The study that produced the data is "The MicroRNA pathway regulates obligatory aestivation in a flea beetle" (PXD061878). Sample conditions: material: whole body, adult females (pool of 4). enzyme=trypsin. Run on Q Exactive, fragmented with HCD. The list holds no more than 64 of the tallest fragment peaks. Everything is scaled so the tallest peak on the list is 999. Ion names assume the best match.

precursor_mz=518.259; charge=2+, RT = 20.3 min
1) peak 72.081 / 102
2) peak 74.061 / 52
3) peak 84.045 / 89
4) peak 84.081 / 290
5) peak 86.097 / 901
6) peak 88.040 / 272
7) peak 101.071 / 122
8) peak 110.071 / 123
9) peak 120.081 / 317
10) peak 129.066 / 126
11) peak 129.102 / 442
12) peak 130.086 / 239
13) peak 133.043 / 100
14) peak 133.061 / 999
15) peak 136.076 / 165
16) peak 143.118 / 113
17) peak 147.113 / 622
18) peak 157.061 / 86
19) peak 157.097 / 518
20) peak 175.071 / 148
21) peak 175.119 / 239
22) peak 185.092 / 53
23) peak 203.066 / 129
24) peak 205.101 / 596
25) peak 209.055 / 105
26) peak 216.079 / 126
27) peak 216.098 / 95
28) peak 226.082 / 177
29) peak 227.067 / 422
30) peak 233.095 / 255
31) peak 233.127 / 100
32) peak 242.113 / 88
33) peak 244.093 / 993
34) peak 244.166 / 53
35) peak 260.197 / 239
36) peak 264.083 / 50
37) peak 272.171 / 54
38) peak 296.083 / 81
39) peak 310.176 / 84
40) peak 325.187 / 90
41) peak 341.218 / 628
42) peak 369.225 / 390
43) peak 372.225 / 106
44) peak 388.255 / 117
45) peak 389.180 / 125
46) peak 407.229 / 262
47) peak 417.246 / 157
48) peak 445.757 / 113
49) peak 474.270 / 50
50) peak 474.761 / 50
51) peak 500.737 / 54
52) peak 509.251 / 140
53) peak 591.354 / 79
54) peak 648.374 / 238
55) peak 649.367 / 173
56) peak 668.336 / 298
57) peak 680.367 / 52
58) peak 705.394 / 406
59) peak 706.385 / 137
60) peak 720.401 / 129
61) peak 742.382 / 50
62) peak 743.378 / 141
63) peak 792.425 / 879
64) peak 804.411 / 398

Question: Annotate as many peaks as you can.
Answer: y(1) 147.113 | y(2) 260.197 | y(3) 388.255 | y(5) 648.374 | y(6) 705.394 | y(7) 792.425 | b(2) 244.093 | y(1)-H2O 129.102 | y(1)-NH3 130.086 | b(2)-H2O 226.082 | b(2)-NH3 227.067 | a(1) 88.040 | a(2) 216.098 | p-H2O²⁺ 509.251 | int SGP 242.113 | int PYQ 389.180 | imm. Q-NH3 84.045 | imm. K-NH3 84.081 | imm. L/I 86.097 | imm. Q 101.071 | imm. Y 136.076

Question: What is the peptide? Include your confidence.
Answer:
  DQSGPYQIK, probability 99%

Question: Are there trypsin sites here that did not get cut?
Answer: No missed sites.